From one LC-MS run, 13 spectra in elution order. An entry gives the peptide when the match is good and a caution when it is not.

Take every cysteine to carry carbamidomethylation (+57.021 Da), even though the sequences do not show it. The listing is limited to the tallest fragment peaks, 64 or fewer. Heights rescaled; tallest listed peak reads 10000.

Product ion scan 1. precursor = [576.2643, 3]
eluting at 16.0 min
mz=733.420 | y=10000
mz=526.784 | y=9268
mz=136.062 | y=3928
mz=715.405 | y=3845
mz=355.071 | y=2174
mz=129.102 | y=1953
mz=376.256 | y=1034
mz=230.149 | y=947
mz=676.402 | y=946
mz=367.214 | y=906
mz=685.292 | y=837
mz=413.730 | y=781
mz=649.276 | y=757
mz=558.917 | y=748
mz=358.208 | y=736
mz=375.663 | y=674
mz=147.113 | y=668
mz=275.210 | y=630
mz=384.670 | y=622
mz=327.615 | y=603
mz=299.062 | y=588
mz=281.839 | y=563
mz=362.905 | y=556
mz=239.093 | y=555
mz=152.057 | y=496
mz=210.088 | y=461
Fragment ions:
129.10: y1-H2O
147.11: y1
230.15: internal-TK
275.21: y2
358.21: y8-H2O++
367.21: y8++
376.26: y3
384.67: b8-H3PO4++
676.40: y7
685.29: b7
715.41: y8-H2O
733.42: y8
Candidates:
1) ASSHSSQT(+79.97)QGGGSVTKK - long shot, 30%
2) ASS(+79.97)HSSQTQGGGSVTKK - long shot, 15%
3) AS(+79.97)SHSSQTQGGGSVTKK - long shot, 15%
4) ASSHS(+79.97)SQTQGGGSVTKK - long shot, 15%
The fragments leave the site open.

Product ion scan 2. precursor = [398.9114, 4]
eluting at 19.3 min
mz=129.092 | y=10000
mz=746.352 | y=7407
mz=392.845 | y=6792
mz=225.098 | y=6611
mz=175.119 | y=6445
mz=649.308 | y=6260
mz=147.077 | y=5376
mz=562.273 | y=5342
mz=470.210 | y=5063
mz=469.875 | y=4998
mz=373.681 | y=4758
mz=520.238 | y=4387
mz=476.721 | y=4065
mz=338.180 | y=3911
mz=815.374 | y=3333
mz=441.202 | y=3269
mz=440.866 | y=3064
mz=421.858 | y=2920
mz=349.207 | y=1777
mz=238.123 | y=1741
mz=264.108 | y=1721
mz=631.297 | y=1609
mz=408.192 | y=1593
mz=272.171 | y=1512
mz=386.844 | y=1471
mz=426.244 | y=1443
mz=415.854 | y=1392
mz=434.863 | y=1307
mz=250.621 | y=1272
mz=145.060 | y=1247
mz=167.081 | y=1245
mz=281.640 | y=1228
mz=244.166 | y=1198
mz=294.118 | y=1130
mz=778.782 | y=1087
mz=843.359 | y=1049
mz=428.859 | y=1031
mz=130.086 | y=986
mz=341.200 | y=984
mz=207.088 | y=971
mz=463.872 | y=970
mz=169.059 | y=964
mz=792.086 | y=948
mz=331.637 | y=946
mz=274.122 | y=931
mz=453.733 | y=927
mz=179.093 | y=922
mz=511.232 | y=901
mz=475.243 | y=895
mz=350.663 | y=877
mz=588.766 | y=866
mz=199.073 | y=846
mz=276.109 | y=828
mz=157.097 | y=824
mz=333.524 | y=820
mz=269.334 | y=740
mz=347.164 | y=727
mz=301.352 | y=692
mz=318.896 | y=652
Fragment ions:
145.06: internal-SG
147.08: a2
175.12: y1
207.09: internal-SH-H2O
225.10: internal-SH
238.12: y3++
281.64: y4++
331.64: b7-H2O++
338.18: y2
373.68: y6++
408.19: y7-H3PO4++
475.24: y3
476.72: y8-H3PO4++
520.24: y9-H3PO4++
562.27: y4
588.77: y10-H3PO4++
631.30: y5-H2O
649.31: y5
746.35: y6
815.37: y7-H3PO4
Candidates:
1) SSGSHSHS(+79.97)PSSHYR - near certain, 99%

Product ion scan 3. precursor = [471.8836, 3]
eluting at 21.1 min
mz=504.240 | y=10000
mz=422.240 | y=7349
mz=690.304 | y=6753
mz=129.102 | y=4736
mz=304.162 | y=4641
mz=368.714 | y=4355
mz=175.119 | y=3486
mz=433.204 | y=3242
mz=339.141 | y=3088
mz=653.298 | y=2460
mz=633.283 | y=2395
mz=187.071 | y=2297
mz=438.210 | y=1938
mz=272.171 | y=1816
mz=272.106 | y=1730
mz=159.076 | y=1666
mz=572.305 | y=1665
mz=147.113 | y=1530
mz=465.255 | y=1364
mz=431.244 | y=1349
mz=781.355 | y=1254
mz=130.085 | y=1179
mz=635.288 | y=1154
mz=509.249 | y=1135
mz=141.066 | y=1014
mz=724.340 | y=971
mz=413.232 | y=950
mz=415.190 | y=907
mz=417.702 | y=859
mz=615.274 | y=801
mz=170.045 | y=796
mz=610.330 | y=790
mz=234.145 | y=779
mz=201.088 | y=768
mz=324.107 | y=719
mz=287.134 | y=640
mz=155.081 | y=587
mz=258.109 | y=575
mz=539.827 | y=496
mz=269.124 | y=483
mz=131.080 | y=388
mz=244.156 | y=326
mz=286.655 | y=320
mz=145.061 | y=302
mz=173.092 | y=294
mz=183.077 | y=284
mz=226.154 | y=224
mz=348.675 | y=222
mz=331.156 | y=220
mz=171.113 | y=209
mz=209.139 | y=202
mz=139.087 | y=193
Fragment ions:
145.06: b2
175.12: y1
287.13: y2-NH3
304.16: y2
415.19: y3-H2O
433.20: y3
504.24: y4
615.27: y5-H2O
633.28: y5
635.29: y11++
781.36: b8
Candidates:
1) GSHISQGNEAEER - very likely, 85%
2) GSHISQNGEAEER - long shot, 5%
The peaks leave doubt about the order of one residue pair.

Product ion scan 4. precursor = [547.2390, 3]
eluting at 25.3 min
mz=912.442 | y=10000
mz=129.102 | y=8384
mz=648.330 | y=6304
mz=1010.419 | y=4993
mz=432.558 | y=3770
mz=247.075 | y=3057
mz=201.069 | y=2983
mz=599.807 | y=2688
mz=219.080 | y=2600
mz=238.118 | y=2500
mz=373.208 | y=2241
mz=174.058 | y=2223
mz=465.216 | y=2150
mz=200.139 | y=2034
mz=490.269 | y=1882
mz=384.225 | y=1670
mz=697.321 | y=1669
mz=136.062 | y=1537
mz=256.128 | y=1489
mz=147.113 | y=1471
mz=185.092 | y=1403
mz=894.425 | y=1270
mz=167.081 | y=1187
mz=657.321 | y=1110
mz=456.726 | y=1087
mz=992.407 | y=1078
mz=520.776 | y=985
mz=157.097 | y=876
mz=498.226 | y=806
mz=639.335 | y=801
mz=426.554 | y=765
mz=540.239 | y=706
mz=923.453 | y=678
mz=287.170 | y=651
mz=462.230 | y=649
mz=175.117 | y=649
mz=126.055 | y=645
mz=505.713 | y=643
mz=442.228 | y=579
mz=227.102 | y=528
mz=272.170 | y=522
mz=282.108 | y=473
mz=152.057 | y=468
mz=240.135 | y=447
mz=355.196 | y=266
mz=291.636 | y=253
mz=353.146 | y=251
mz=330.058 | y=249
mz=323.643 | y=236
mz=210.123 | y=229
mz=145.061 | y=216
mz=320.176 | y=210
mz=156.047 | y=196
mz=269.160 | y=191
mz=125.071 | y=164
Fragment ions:
129.10: y1-H2O
147.11: y1
157.10: internal-PS-CO
167.08: internal-PS-H2O
185.09: internal-PS
200.14: internal-AK
219.08: a2
227.10: internal-PE
238.12: internal-PSA-H2O
247.08: b2
256.13: internal-PSA
269.16: internal-SAK-H2O
287.17: internal-SAK
355.20: y3-H2O
373.21: y3
384.23: internal-PSAK
442.23: y4-H3PO4
456.73: y9-H3PO4++
465.22: y13+++
505.71: y9++
520.78: y10-H3PO4++
599.81: y12-H3PO4++
648.33: y13-H3PO4++
657.32: y6-H3PO4
697.32: y13++
912.44: y9-H3PO4
992.41: y9-H2O
1010.42: y9
Candidates:
1) MDPSAKPSASQS(+79.97)PEK - very likely, 90%
2) MDPSAKPSAS(+79.97)QSPEK - long shot, 10%
The fragments leave the site open.

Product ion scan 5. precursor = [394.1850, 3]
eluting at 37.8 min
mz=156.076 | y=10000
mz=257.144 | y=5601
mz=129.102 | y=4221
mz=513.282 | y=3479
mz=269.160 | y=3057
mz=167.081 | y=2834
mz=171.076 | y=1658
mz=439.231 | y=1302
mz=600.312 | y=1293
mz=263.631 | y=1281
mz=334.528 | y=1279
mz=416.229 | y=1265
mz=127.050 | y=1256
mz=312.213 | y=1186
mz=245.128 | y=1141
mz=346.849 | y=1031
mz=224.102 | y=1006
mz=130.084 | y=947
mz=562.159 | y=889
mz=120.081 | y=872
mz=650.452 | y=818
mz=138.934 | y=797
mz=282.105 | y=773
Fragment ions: nothing assigned
Candidates: no confident match

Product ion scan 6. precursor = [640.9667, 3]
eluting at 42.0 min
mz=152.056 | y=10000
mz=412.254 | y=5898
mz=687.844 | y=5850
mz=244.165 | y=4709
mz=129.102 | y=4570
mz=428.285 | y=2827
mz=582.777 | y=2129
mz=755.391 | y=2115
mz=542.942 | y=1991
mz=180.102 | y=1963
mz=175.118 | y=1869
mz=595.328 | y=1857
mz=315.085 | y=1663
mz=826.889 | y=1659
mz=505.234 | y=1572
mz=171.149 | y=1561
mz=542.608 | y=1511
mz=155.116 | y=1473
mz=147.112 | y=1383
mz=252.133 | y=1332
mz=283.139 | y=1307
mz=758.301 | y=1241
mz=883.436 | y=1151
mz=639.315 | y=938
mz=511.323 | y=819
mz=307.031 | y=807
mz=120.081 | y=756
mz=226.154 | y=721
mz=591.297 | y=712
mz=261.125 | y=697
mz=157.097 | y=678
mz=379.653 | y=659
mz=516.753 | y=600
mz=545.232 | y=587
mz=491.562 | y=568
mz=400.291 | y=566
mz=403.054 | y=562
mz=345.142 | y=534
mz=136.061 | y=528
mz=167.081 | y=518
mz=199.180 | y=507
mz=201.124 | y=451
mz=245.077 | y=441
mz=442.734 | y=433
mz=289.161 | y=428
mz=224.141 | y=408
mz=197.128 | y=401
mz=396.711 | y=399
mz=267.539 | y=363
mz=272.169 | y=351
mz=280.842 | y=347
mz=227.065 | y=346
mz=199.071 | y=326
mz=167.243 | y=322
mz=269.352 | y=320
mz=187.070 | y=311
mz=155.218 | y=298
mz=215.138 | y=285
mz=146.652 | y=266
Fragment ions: nothing assigned
Candidates: not identified

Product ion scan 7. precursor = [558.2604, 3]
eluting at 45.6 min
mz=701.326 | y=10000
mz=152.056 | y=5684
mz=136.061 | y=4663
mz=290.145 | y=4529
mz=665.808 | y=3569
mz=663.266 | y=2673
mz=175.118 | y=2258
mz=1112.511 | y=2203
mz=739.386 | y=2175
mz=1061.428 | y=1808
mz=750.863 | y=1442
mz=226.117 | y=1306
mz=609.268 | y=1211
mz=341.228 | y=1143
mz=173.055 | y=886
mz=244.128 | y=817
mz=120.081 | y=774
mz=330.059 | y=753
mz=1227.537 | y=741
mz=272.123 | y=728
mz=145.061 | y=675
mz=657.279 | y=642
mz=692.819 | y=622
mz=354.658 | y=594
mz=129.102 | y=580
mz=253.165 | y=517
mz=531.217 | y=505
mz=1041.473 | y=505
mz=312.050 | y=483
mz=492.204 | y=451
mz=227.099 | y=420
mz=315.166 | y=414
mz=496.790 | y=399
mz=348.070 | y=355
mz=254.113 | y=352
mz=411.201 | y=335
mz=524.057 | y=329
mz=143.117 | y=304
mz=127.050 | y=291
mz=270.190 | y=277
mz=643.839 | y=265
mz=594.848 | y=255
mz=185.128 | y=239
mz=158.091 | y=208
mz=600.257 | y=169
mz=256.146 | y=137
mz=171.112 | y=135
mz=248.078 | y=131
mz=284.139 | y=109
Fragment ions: nothing assigned
Candidates: not identified

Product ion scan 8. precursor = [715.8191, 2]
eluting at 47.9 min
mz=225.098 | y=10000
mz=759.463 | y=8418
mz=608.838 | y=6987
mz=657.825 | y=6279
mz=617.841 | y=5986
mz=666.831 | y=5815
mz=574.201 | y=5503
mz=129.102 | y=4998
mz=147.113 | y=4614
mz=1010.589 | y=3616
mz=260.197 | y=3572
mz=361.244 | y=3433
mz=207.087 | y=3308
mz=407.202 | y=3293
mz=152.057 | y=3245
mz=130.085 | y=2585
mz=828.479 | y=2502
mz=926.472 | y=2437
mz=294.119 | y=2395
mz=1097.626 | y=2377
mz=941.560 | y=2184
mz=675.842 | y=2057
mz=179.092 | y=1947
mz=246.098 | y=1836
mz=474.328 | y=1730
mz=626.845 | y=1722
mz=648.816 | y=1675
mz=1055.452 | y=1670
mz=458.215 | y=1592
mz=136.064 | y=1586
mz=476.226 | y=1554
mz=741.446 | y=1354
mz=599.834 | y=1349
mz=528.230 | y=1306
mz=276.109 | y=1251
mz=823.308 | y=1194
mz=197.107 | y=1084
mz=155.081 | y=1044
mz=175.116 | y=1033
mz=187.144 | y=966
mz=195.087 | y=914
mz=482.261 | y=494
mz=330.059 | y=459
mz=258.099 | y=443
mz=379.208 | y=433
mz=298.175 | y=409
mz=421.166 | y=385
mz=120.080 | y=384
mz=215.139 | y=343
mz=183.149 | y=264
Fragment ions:
129.10: y1-H2O
130.09: y1-NH3
147.11: y1
187.14: internal-TL-CO
207.09: b2-H2O
215.14: internal-TL
225.10: b2
260.20: y2
294.12: b3-H3PO4
361.24: y3
407.20: b4-H3PO4
474.33: y4
574.20: b5-H3PO4
666.83: parent-H3PO4++
741.45: y7-H2O
759.46: y7
828.48: y8-H3PO4
941.56: y9-H3PO4
Candidates:
1) HSS(+79.97)IS(+79.97)PSTLTLK - very likely, 90%
2) HS(+79.97)SIS(+79.97)PSTLTLK - long shot, 10%
The fragments leave the site open.

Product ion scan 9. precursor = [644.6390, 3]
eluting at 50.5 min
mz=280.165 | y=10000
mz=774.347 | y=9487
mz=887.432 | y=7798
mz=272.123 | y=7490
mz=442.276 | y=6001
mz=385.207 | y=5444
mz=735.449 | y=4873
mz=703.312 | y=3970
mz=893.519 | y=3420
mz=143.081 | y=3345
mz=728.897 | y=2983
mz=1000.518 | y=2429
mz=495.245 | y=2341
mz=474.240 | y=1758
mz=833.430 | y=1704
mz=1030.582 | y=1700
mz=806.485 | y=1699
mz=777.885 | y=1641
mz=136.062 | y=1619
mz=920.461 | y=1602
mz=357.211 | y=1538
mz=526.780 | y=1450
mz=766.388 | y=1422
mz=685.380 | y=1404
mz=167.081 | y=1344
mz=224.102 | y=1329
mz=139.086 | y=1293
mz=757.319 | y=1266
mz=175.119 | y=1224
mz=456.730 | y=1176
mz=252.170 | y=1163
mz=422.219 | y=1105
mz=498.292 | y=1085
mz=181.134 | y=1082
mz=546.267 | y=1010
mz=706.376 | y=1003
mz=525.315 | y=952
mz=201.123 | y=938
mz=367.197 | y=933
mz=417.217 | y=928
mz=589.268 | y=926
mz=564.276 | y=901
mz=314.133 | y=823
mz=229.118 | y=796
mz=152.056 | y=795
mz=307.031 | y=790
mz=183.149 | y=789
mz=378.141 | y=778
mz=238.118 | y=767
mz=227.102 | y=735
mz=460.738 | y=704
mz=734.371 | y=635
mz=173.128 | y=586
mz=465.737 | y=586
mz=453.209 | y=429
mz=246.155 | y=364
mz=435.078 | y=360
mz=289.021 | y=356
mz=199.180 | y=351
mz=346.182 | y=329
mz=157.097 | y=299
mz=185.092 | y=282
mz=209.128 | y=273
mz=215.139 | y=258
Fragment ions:
157.10: internal-SP-CO
167.08: b2-H3PO4
173.13: internal-IS-CO
175.12: y1
185.09: internal-SP
201.12: internal-IS
227.10: internal-PE
246.16: y2
280.17: b3-H3PO4
314.13: internal-SPE
367.20: b4-H3PO4
378.14: b3
417.22: y7++
422.22: b8-H3PO4++
442.28: y4
465.74: b9-H3PO4++
525.32: y5-H3PO4
564.28: internal-PELHS
685.38: y13-H3PO4++
706.38: b7-H3PO4
728.90: y14-H3PO4++
734.37: y13++
735.45: y7-H3PO4
777.89: y14++
806.49: y8-H3PO4
833.43: y7
887.43: y8-NH3
893.52: y9-H3PO4
1030.58: y10-H3PO4
Candidates:
1) S(+79.97)PISPELHSAPLT(+79.97)PVAR - near certain, 99%

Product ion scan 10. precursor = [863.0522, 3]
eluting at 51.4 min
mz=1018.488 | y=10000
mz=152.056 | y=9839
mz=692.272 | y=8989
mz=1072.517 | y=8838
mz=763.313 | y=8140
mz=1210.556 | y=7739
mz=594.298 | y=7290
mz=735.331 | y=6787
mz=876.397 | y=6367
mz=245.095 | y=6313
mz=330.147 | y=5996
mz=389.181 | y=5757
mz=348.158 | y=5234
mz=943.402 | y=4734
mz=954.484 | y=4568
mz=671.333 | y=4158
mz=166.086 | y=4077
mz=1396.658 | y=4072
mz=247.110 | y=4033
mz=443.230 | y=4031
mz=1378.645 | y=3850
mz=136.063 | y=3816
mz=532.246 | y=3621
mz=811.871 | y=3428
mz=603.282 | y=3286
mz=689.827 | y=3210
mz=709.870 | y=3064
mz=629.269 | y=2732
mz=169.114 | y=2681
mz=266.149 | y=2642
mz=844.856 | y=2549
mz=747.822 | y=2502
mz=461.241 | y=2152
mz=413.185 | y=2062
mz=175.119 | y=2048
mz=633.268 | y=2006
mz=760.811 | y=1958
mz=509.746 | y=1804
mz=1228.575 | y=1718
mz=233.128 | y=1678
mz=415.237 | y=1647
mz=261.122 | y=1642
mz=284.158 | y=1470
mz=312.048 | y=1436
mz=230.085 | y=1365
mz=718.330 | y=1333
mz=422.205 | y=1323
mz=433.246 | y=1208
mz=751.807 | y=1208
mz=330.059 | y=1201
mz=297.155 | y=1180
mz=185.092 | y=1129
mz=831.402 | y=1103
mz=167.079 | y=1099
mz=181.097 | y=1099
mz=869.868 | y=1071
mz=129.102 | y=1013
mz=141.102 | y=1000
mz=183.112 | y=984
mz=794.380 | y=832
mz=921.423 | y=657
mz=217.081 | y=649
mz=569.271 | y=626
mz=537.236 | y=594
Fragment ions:
175.12: y1
183.11: b2-CH4SO
247.11: b2
284.16: b3-CH4SO
330.15: b3-H2O
348.16: b3
389.18: internal-PYQ
413.19: internal-PM(+15.99)PA
433.25: a4
443.23: b4-H2O
461.24: b4
532.25: y5
603.28: y6
633.27: internal-PYQPM(+15.99)
747.82: y14++
763.31: y7
831.40: b7-H2O
869.87: y16++
876.40: y8
1072.52: y10
1228.58: y12-H3PO4
1396.66: y14-H3PO4
Candidates:
1) VM(+15.99)TIPYQPM(+15.99)PASS(+79.97)PVICAGGQDR - very likely, 85%
2) VM(+15.99)TIPYQPM(+15.99)PAS(+79.97)SPVICAGGQDR - long shot, 15%
The fragments leave the site open.

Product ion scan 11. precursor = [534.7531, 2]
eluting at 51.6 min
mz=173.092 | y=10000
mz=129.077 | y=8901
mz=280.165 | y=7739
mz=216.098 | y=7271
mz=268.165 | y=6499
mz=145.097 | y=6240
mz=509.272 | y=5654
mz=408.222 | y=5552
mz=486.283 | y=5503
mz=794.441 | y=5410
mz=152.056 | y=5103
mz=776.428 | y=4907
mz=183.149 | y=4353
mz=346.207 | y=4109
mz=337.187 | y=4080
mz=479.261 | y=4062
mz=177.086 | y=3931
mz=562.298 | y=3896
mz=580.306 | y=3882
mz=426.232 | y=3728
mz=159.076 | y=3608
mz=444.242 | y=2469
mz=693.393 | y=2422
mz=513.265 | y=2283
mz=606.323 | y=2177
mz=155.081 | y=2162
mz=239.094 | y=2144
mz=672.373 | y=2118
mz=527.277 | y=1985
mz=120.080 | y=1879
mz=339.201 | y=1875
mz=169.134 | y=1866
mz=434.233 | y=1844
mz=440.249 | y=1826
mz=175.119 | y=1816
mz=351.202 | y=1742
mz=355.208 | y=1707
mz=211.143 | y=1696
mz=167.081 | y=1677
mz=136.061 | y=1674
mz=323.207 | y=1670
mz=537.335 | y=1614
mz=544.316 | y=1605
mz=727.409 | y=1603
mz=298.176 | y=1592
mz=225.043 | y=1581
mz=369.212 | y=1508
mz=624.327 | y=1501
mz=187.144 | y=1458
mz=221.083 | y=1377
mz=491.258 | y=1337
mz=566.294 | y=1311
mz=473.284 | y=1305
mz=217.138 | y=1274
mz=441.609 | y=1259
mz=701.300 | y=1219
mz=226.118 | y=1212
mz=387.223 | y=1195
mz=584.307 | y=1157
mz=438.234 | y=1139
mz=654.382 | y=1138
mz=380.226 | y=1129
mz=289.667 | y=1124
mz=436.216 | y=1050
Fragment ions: nothing assigned
Candidates: unassigned

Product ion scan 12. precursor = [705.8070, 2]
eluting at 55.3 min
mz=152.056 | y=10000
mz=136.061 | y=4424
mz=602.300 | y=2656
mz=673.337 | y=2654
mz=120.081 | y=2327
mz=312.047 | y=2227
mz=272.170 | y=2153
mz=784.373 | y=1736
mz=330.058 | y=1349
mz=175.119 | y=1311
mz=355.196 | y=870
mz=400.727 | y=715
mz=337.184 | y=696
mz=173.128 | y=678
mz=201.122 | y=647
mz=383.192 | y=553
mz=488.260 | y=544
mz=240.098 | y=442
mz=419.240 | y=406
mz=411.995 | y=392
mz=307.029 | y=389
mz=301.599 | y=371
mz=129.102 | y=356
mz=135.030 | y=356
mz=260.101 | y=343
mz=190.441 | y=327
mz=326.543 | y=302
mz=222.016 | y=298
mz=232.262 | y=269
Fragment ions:
120.08: Imm-F
175.12: y1
272.17: y2
355.20: a4
383.19: b4
419.24: y3
488.26: y4-H3PO4
602.30: y5-H3PO4
673.34: y6-H3PO4
Candidates:
1) (-17.03)-QASLEQANS(+79.97)FPR - near certain, 99%

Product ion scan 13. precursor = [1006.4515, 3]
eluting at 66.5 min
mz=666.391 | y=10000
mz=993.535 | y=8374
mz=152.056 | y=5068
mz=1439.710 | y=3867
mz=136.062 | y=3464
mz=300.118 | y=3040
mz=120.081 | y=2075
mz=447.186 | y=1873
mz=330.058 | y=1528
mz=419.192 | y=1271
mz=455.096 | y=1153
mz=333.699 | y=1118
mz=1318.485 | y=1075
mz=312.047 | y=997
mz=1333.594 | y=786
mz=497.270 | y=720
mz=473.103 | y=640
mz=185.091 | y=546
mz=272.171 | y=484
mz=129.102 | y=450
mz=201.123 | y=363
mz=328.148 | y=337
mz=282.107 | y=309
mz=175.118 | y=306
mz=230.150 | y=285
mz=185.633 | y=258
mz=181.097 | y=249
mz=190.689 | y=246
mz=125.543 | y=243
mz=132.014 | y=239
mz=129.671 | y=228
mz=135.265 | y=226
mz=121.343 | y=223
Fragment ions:
120.08: Imm-F
175.12: y1
185.09: internal-PS
201.12: internal-SL
230.15: b2
272.17: y2
282.11: internal-PSD-H2O
300.12: internal-PSD
328.15: internal-PTE
333.70: y6++
447.19: internal-FPSD
497.27: y9++
666.39: y6
993.54: y9
1318.49: b11
1333.59: b12-H3PO4
1439.71: y13
Candidates:
1) KTS(+79.97)FDQDSDVDIFPSDFPTEPPSLPR - toss-up, 55%
2) KTSFDQDS(+79.97)DVDIFPSDFPTEPPSLPR - long shot, 30%
3) KT(+79.97)SFDQDSDVDIFPSDFPTEPPSLPR - long shot, 5%
The fragments leave the site open.

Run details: The sample material stems from Homo sapiens. Recorded for this sample: material: cancer cell line. The peptides come from proteins digested with trypsin. Mass spectrometer: Q Exactive Plus.